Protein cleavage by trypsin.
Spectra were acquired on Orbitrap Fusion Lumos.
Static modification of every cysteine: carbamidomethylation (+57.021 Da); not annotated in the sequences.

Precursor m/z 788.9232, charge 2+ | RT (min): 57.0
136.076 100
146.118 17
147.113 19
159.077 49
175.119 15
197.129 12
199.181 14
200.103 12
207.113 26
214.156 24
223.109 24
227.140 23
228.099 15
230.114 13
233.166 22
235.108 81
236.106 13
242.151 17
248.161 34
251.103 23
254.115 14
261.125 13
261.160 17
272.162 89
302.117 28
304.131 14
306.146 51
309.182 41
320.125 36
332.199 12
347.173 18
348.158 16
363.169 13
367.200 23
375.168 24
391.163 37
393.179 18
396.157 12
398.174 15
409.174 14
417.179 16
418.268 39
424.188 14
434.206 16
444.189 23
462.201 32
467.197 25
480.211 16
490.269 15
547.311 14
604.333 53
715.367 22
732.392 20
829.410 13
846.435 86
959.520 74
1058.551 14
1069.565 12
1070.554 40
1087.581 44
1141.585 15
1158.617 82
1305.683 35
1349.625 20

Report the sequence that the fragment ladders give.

A precursor at m/z 788.9232 with charge 2+ means a neutral mass of 1575.832 Da.

Take water plus a proton (19.018) as the start and read the y series from the C-terminus:
y1 147.113: +128.095 = K
y2 248.161: +101.048 = T
y4 418.268: +170.107 = possibly A + V, or G + L/I
y5 547.311: +129.043 = E
y6 604.333: +57.022 = G
y7 732.392: +128.059 = Q
y8 846.435: +114.043 = N
y9 959.520: +113.085 = L/I
y10 1087.581: +128.061 = Q
y11 1158.617: +71.036 = A
y12 1305.683: +147.066 = F
From the last y ion up to MH+: 271.16 = unidentified residues

Reading from the N-terminal end, the b series starts at a proton (1.007):
b2 159.077: +158.070 = possibly A + S, or G + T
b3 272.162: +113.085 = L/I
b5 490.269: +218.107 = possibly A + F

What the steps support is [158.070 Da]LFAQLNQGE[170.107 Da]TK; they leave the rest open. I and L are not distinguished.

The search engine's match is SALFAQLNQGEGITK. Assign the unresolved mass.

The gap of 158.070 is SA, calculated 158.069.
The gap of 170.107 is GI, calculated 170.106.
Its calculated mass is 1575.826 Da, and the precursor gives 1575.832.

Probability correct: 0.99
Peaks accounted for: 147.113 (y1); 248.161 (y2); 418.268 (y4); 547.311 (y5); 604.333 (y6); 732.392 (y7); 846.435 (y8); 959.520 (y9); 1087.581 (y10); 1158.617 (y11); 1305.683 (y12); 159.077 (b2); 272.162 (b3); 490.269 (b5); 715.367 (y7-NH3); 829.410 (y8-NH3); 1069.565 (y10-H2O); 1070.554 (y10-NH3); 200.103 (internal-AQ); 214.156 (internal-QL-CO); 233.166 (internal-LF-CO); 242.151 (internal-QL); 261.160 (internal-LF); 332.199 (internal-ALF); 347.173 (internal-FAQ)